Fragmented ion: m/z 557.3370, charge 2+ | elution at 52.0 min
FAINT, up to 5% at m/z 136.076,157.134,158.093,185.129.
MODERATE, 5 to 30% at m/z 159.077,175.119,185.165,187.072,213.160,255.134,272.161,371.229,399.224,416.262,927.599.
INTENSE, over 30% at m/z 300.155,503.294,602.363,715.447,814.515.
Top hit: DALVLVSGALR (prob. 0.99)
Matched intensity: 94%; Bond coverage: 7 of 10; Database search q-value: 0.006
Fragment ions:
175.119  y1 +R
416.262  y4 +GAL
503.294  y5 +S
602.363  y6 +V
715.447  y7 +L
814.515  y8 +V
927.599  y9 +L
187.072  b2 +DA
300.155  b3 +L
399.224  b4 +V
158.093  y1-NH3
159.077  a2
272.161  a3
371.229  a4
157.134  internal AL-CO
185.129  internal AL
185.165  internal LV-CO
213.160  internal LV

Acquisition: Protease used: trypsin. Which instrument? Q Exactive HF.